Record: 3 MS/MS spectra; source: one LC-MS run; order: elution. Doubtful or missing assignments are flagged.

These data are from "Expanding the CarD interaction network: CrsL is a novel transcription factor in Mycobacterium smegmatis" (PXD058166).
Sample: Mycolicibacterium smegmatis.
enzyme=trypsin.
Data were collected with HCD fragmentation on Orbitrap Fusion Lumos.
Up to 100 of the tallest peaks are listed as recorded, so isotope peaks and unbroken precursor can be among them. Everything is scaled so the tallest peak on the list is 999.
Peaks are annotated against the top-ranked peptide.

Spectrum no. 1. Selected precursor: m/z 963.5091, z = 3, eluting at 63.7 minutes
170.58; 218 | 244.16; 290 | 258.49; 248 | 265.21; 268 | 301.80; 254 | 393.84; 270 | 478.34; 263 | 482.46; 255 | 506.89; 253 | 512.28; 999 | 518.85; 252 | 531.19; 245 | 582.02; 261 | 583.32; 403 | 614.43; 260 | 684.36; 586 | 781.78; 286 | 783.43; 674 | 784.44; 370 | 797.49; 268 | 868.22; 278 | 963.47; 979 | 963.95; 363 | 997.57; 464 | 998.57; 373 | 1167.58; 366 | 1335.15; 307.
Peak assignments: 512.28 y5 | 783.43 y8 | 684.36 y7 | 997.57 y10 | 583.32 y6 | 998.57 y10 13C | 784.44 y8 13C | 244.16 y2
Likeliest peptide: VVDAGLVHGDPVDFAANTLTIVTAPGNPK
Posterior probability: 60%
Measured neutral mass: 2887.505 Da

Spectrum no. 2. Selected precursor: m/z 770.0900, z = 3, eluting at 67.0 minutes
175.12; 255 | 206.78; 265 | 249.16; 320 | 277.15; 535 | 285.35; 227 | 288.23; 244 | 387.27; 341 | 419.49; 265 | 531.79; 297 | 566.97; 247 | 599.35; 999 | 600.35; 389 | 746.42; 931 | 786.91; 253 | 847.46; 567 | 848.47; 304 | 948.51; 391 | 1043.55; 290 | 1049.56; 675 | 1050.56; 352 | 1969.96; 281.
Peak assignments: 599.35 y5 | 746.42 y6 | 1049.56 y9 | 847.46 y7 | 277.15 b2 | 948.51 y8 | 600.35 y5 13C | 1050.56 y9 13C | 387.27 y3 | 249.16 a2 | 848.47 y7 13C | 1043.55 b11-H2O | 175.12 y1
Likeliest peptide: LYAALAQTGATVVTTTFPDIVR
Posterior probability: 90%
Formula: C105H170N26O32; Calculated mass: 2307.2474 Da; Mass error: +0.3 ppm; Share of listed intensity explained: 75%; Organism: Mycolicibacterium smegmatis; Measured neutral mass: 2307.248 Da

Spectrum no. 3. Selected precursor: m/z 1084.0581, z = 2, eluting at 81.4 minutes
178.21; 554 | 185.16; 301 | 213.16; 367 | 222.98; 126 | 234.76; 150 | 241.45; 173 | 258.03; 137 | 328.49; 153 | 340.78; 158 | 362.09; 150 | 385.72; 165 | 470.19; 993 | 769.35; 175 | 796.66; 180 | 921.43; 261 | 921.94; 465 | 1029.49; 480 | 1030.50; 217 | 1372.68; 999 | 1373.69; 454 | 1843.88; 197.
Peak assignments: 1372.68 y12 | 470.19 int PEGAD | 1029.49 y9 | 921.94 y17++ 13C | 1373.69 y12 13C | 213.16 b2 | 185.16 a2 | 921.43 y17++ | 1030.50 y9 13C | 769.35 y7
Likeliest peptide: VIIPEGADPFVFLFSESSGR
Posterior probability: 90%
Formula: C101H151N23O30; Calculated mass: 2166.0997 Da; Mass error: +0.9 ppm; Share of listed intensity explained: 69%; Organism: Mycolicibacterium smegmatis; Measured neutral mass: 2166.102 Da